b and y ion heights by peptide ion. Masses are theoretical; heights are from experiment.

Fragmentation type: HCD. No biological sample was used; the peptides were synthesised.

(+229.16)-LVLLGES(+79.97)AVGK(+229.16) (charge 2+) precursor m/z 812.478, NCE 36
* 1281.7017; 17 "y10"
* 1191.6588; 2 "b9"
* 1069.5492; 3 "y8"
* 956.4651; 3 "y7"
* 854.5549; 3 "b6"
* 725.5123; 3 "b5"
* 668.4908; 13 "b4"
* 603.4027; 7 "y4"
* 555.4067; 17 "b3"
* 532.3656; 4 "y3"
* 442.3227; 19 "b2"
* 433.2972; 13 "y2"
* 376.2757; 25 "y1"
* 343.2543; 100 "b1"

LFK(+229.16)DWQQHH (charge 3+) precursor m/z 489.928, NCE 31
* 1175.6411; 8 "b7"
* 919.5239; 5 "b5"
* 850.3591; 26 "y6"
* 735.3322; 23 "y5"
* 733.4446; 40 "b4"
* 677.8463; 53 "y8++"
* 656.8536; 17 "b8++"
* 618.4177; 9 "b3"
* 604.3121; 93 "y7++"
* 588.3242; 9 "b7++"
* 549.2528; 28 "y4"
* 524.2949; 6 "b6++"
* 460.2656; 12 "b5++"
* 425.6832; 5 "y6++"
* 421.1942; 11 "y3"
* 368.1697; 9 "y5++"
* 367.2259; 11 "b4++"
* 309.7125; 7 "b3++"
* 293.1357; 23 "y2"
* 261.1598; 17 "b2"
* 156.0768; 100 "y1"

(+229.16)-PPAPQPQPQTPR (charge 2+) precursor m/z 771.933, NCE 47
* 1216.6433; 25 "y11"
* 1119.5906; 6 "y10"
* 1048.5535; 22 "y9"
* 945.5355; 12 "b7"
* 823.4421; 29 "y7"
* 720.4242; 51 "b5"
* 598.3307; 36 "y5"
* 592.3656; 3 "b4"
* 501.2780; 4 "y4"
* 495.3128; 100 "b3"
* 424.2757; 8 "b2"
* 373.2194; 10 "y3"
* 327.2230; 21 "b1"
* 272.1717; 47 "y2"
* 175.1190; 40 "y1"

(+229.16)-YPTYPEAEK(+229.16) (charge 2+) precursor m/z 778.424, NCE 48
* 1163.6146; 4 "y8"
* 1066.5618; 1 "y7"
* 965.5141; 5 "y6"
* 802.4508; 44 "y5"
* 754.3973; 4 "b4"
* 705.3980; 11 "y4"
* 591.3340; 17 "b3"
* 576.3555; 38 "y3"
* 505.3183; 23 "y2"
* 490.2863; 11 "b2"
* 401.7290; 3 "y5++"
* 393.2336; 100 "b1"
* 376.2757; 61 "y1"

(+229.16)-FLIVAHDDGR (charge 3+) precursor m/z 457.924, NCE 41
* 882.4428; 1 "y8"
* 773.5123; 2 "b5"
* 769.3588; 5 "y7"
* 702.4752; 12 "b4"
* 670.2903; 14 "y6"
* 603.4067; 49 "b3"
* 599.2532; 13 "y5"
* 490.3227; 100 "b2"
* 462.1943; 25 "y4"
* 377.2386; 69 "b1"
* 347.1674; 26 "y3"
* 335.6488; 2 "y6++"
* 300.1302; 17 "y5++"
* 232.1404; 64 "y2"
* 175.1190; 10 "y1"